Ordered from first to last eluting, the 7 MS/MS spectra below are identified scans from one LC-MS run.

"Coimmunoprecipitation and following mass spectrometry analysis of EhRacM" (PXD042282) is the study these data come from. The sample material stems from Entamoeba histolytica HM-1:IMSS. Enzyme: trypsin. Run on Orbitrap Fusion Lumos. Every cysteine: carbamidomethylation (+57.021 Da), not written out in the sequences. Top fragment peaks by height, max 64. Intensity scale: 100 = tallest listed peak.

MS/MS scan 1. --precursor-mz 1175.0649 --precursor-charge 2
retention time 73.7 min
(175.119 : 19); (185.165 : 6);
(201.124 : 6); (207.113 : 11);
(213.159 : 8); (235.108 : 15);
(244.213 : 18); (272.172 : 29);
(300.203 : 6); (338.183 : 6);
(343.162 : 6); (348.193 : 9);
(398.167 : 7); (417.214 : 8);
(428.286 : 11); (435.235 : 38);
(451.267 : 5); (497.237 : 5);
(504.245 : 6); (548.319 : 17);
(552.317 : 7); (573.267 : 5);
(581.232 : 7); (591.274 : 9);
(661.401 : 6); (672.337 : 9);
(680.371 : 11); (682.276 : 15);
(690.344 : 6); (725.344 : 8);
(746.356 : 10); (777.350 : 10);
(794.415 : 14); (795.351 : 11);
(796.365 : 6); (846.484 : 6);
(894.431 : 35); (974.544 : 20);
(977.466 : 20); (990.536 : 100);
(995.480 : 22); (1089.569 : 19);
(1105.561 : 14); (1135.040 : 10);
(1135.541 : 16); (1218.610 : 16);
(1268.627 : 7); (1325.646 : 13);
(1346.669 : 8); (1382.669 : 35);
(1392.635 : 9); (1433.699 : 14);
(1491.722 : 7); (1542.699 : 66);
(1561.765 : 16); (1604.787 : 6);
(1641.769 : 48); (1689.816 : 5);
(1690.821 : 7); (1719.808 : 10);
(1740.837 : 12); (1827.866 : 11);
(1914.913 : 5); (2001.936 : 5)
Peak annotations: 175.12 y(1), 201.12 internal LS, 207.11 a(2), 235.11 b(2), 338.18 y(2), 348.19 b(3), 417.21 b(4)-H2O, 451.27 y(3), 504.25 b(5)-H2O, 552.32 y(4), 591.27 b(6)-H2O, 680.37 y(6), 690.34 b(7)-H2O, 794.42 y(7), 990.54 y(9), 1105.56 y(10), 1268.63 y(11), 1325.65 y(12), 1382.67 y(13), 1542.70 y(14), 1641.77 y(15), 1740.84 y(16), 1827.87 y(17), 1914.91 y(18), 2001.94 y(19)
Peptide call: SFLSSSVVCGGYDPVNGATLYR
Probability: 0.99

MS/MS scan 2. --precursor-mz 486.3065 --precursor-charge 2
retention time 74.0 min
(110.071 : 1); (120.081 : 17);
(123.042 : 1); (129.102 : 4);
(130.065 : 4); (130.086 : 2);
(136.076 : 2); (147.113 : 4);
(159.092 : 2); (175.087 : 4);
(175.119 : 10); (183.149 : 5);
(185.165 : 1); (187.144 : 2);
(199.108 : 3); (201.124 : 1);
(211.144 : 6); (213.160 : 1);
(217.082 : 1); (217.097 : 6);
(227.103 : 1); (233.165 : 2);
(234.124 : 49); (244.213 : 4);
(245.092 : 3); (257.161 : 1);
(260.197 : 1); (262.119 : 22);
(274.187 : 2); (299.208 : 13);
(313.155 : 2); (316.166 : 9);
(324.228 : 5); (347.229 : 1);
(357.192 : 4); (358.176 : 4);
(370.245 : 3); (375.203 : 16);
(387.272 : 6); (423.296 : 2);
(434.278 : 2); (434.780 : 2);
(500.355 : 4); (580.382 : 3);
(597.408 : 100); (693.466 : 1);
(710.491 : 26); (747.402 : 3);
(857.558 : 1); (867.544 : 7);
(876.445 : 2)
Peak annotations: 120.08 imm. F, 175.12 y(1), 183.15 internal LP-CO, 185.17 internal LV-CO, 211.14 internal LP, 213.16 internal LV, 234.12 a(2), 245.09 b(2)-NH3, 257.16 y(2)-NH3, 262.12 b(2), 274.19 y(2), 299.21 y(5)^2, 324.23 internal LPI, 357.19 b(3)-H2O, 358.18 b(3)-NH3, 370.25 y(3)-NH3, 375.20 b(3), 387.27 y(3), 423.30 internal PILV, 500.36 y(4), 580.38 y(5)-NH3, 597.41 y(5), 693.47 y(6)-NH3, 710.49 y(6), 857.56 y(7)
Peptide call: NFLPILVR
Probability: 0.99

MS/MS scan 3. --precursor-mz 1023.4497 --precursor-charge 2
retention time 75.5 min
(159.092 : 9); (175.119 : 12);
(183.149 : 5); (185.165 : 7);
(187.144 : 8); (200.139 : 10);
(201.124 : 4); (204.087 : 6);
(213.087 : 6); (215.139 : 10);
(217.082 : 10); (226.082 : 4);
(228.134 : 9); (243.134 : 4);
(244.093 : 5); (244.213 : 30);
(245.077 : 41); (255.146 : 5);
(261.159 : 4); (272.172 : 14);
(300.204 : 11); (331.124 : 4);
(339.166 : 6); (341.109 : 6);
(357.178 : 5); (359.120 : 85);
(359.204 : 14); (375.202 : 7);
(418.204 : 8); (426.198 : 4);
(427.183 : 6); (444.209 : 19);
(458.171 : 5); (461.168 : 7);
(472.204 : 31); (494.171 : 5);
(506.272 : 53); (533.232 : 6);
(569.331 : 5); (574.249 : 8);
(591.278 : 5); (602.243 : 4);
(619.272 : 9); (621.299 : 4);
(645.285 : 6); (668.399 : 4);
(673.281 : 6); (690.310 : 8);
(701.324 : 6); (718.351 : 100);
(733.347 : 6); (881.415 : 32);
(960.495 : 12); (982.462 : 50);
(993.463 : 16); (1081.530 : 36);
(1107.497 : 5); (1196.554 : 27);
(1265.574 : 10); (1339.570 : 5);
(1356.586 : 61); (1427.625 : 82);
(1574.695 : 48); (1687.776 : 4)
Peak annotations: 175.12 y(1), 200.14 internal NL-CO, 201.12 internal VT, 213.09 internal PD, 217.08 a(2), 226.08 internal EN-H2O, 228.13 internal NL, 244.09 internal EN, 245.08 b(2), 255.15 y(2)-NH3, 261.16 internal LF, 272.17 y(2), 331.12 a(3), 339.17 internal ENL-H2O, 341.11 b(3)-H2O, 357.18 internal ENL, 359.12 b(3), 359.20 y(3), 375.20 internal NLF, 444.21 a(4), 472.20 b(4), 494.17 internal FACD, 506.27 y(4), 591.28 a(5), 602.24 b(5)-NH3, 619.27 b(5), 621.30 y(5), 673.28 b(6)-NH3, 690.31 b(6), 701.32 y(6)-NH3, 718.35 y(6), 881.42 y(7), 982.46 y(8), 1081.53 y(9), 1196.55 y(10), 1339.57 y(11)-NH3, 1356.59 y(11), 1427.63 y(12), 1574.70 y(13), 1687.78 y(14)
Peptide call: DENLFACDVTYPDFSPR
Probability: 0.99

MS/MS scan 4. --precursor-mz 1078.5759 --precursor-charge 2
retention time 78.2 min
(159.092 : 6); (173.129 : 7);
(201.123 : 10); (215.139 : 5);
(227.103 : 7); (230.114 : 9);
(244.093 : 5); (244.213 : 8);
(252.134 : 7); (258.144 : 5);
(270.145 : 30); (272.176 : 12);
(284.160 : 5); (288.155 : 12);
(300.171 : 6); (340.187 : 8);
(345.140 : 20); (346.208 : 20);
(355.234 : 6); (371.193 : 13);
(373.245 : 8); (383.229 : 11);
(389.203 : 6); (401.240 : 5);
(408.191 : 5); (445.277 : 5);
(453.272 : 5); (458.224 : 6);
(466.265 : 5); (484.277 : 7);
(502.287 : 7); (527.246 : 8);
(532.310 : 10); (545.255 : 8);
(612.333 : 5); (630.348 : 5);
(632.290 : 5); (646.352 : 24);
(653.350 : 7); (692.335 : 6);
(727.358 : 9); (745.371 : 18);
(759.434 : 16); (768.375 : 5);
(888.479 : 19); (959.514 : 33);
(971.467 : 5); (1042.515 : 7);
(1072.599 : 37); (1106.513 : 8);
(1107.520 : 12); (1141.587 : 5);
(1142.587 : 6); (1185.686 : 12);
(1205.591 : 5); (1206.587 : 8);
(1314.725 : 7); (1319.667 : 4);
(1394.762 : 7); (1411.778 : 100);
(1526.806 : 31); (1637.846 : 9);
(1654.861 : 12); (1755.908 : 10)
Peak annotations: 173.13 a(2), 201.12 b(2), 215.14 internal LT, 227.10 internal PE, 230.11 internal TQ, 244.09 internal QD, 258.14 y(2)-NH3, 270.15 b(3)-H2O, 288.16 b(3), 340.19 internal PEI, 345.14 internal TQD, 346.21 y(3), 373.25 a(4), 383.23 b(4)-H2O, 389.20 internal SSLT, 401.24 b(4), 445.28 y(4), 453.27 internal PEIL, 458.22 internal LTQD, 484.28 b(5)-H2O, 502.29 b(5), 532.31 y(5), 612.33 b(6)-H2O, 630.35 b(6), 646.35 y(6), 653.35 internal PEILAE, 727.36 b(7)-H2O, 745.37 b(7), 759.43 y(7), 888.48 y(8), 959.51 y(9), 971.47 b(9), 1072.60 y(10), 1185.69 y(11), 1314.73 y(12), 1394.76 y(13)-NH3, 1411.78 y(13), 1526.81 y(14), 1637.85 y(15)-NH3, 1654.86 y(15), 1755.91 y(16)
Peptide call: LSSLTQDPEILAEINSVAQK
Probability: 0.99

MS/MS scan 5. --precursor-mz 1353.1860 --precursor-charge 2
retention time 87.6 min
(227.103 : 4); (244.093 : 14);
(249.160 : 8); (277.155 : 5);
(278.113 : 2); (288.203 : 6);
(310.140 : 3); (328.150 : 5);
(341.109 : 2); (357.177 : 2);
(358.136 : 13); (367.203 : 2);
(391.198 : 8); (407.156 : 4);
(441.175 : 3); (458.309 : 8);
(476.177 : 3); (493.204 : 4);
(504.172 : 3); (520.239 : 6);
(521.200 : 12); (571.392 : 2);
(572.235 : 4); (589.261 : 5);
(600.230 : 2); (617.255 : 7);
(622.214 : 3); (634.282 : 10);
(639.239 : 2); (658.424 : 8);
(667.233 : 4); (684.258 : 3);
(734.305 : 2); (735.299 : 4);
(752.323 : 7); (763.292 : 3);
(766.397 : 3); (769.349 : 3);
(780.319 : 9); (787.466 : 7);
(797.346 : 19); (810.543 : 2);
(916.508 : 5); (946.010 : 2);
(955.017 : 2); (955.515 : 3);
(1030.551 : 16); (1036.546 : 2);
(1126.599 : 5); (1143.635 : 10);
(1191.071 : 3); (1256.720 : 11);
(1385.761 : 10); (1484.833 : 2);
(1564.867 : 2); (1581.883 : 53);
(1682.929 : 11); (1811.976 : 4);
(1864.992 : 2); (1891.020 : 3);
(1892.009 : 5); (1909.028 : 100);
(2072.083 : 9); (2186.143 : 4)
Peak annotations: 227.10 internal PE, 244.09 internal NE, 249.16 a(2), 277.16 b(2), 278.11 internal NY, 288.20 y(2), 310.14 internal PET-H2O, 328.15 internal PET, 357.18 internal INE, 358.14 internal NEN, 391.20 b(3), 407.16 internal ENY, 458.31 y(4), 520.24 b(4), 521.20 internal NENY, 571.39 y(5), 617.26 b(5)-NH3, 634.28 b(5), 658.42 y(6), 769.35 a(6), 780.32 b(6)-NH3, 787.47 y(7), 797.35 b(6), 916.51 y(8), 946.01 y(17)-H2O^2, 955.02 y(17)^2, 955.52 y(17)^2 M+1, 1030.55 y(9), 1036.55 y(18)^2, 1143.64 y(10), 1256.72 y(11), 1385.76 y(12), 1484.83 y(13), 1564.87 y(14)-NH3, 1581.88 y(14), 1682.93 y(15), 1811.98 y(16), 1891.02 y(17)-H2O, 1892.01 y(17)-NH3, 1909.03 y(17), 2072.08 y(18), 2186.14 y(19)
Peptide call: YINENYPETPVELINEESLGILR
Probability: 0.99

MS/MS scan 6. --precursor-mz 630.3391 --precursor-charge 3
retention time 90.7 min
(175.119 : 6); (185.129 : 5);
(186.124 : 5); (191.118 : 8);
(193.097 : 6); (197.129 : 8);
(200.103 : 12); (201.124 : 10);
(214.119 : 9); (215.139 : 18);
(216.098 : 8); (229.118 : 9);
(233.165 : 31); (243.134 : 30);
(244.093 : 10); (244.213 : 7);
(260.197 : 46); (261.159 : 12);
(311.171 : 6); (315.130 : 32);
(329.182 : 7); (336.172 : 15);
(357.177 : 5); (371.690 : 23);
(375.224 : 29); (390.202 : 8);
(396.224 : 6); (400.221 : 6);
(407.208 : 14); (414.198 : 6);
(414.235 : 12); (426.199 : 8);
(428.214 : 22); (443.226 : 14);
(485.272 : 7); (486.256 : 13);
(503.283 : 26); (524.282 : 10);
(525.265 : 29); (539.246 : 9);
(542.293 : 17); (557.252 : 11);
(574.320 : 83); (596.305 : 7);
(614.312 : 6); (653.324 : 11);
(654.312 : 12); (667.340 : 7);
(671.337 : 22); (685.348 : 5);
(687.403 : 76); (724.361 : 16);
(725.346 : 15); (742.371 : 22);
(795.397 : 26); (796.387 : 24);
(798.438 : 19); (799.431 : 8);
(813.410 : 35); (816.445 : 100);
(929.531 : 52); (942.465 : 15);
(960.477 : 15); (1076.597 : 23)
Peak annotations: 185.13 internal LA, 186.12 internal NV-CO, 200.10 internal AQ, 201.12 internal SI, 214.12 internal NV, 215.14 internal LE-CO, 216.10 b(2), 229.12 internal VE, 233.17 internal FL-CO, 243.13 internal LE, 244.09 internal QD, 260.20 y(2), 261.16 internal FL, 311.17 b(3)-H2O, 315.13 internal AQD, 329.18 b(3), 357.18 internal QDI, 375.22 y(3), 390.20 internal FLE, 414.20 internal NVEA, 414.24 internal SINV, 426.20 b(4)-NH3, 428.21 internal LAQD, 443.23 b(4), 485.27 y(4)-H2O, 486.26 y(4)-NH3, 503.28 y(4), 524.28 b(5)-H2O, 525.27 b(5)-NH3, 542.29 b(5), 574.32 y(5), 653.32 b(6)-H2O, 654.31 b(6)-NH3, 671.34 b(6), 687.40 y(6), 724.36 b(7)-H2O, 725.35 b(7)-NH3, 742.37 b(7), 795.40 b(8)-H2O, 796.39 b(8)-NH3, 798.44 y(7)-H2O, 813.41 b(8), 816.45 y(7), 929.53 y(8), 942.47 b(9)-H2O, 960.48 b(9), 1076.60 y(9)
Peptide call: QSINVEAAFLELAQDIK
Probability: 0.99

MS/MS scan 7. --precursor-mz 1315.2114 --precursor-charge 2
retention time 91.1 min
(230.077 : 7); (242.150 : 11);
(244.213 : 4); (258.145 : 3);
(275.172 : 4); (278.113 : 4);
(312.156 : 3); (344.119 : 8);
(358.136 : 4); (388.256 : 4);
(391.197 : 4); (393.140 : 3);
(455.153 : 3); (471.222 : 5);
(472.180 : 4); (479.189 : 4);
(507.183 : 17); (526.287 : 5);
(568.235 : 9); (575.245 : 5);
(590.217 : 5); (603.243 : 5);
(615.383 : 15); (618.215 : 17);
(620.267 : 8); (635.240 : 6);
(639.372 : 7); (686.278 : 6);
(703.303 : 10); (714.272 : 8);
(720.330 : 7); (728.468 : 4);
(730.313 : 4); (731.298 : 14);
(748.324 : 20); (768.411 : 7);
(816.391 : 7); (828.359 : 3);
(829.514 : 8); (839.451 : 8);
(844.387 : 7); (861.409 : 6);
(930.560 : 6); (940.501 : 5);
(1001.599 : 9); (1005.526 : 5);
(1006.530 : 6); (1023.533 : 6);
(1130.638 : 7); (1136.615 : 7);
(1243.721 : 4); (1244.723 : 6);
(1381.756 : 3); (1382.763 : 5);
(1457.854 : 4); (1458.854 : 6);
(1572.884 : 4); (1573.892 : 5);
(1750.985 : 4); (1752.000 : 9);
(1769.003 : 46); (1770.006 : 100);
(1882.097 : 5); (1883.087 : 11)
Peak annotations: 242.15 b(2), 258.15 y(2)-NH3, 275.17 y(2), 312.16 internal PVD, 344.12 internal NDN, 358.14 internal QND, 388.26 y(3), 391.20 internal NYI, 393.14 internal DNY, 471.22 b(4), 472.18 internal QNDN, 507.18 internal NDNY, 526.29 internal PVDTL, 568.24 b(5)-NH3, 615.38 y(5), 639.37 internal PVDTLL, 720.33 a(6), 728.47 y(6), 730.31 b(6)-H2O, 731.30 b(6)-NH3, 748.32 b(6), 829.51 y(7), 844.39 b(7)-NH3, 861.41 b(7), 930.56 y(8), 1001.60 y(9), 1130.64 y(10), 1243.72 y(11), 1457.85 y(13), 1458.85 y(13) M+1, 1572.88 y(14), 1573.89 y(14) M+1, 1750.99 y(16)-H2O, 1769.00 y(16), 1882.10 y(17)
Peptide call: IQNDNYIPVDTLLEATTINLLQK
Probability: 0.99